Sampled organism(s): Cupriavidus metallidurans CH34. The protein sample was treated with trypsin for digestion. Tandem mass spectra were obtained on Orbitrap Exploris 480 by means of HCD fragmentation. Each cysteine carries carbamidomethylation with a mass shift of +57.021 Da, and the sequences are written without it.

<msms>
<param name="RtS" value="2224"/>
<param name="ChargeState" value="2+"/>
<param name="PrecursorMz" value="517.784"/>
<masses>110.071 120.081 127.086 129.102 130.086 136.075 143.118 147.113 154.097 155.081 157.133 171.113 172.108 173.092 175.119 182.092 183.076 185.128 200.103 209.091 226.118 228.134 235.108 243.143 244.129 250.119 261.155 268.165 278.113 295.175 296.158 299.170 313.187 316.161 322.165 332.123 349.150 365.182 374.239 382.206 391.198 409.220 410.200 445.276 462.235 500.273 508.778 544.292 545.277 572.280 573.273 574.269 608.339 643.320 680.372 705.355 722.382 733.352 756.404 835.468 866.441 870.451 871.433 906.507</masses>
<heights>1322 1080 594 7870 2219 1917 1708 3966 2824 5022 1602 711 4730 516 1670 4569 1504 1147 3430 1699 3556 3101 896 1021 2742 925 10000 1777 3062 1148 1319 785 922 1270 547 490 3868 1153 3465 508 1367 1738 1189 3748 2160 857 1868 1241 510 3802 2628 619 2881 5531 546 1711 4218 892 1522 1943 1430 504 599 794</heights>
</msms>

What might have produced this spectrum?
* QAINYAINK (99%)

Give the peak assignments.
{"129.102": "y1-H2O", "130.086": "y1-NH3", "136.075": "imm. Y", "147.113": "y1", "157.133": "int AI-CO", "172.108": "a2", "182.092": "b2-H2O", "183.076": "b2-NH3", "185.128": "int AI", "200.103": "b2", "228.134": "int IN", "235.108": "int YA", "243.143": "y2-H2O", "244.129": "y2-NH3", "250.119": "int NY-CO", "261.155": "y2", "278.113": "int NY", "295.175": "b3-H2O", "296.158": "b3-NH3", "299.170": "int AIN", "313.187": "b3", "349.150": "int NYA", "374.239": "y3", "391.198": "int INY", "409.220": "b4-H2O", "410.200": "b4-NH3", "445.276": "y4", "462.235": "int AINY", "508.778": "p-H2O++", "572.280": "b5-H2O", "608.339": "y5", "643.320": "b6-H2O", "705.355": "y6-NH3", "722.382": "y6", "756.404": "b7-H2O", "835.468": "y7", "870.451": "b8-H2O", "871.433": "b8-NH3", "906.507": "y8"}

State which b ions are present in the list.
b2 and b3.

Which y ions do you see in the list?
y1, y2, y3, y4, y5, y6, y7 and y8.

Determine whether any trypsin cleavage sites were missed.
No site was missed.

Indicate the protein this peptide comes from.
Glutathione-binding protein GsiB (dppA1b, Q1LNI5), residues 291 to 299.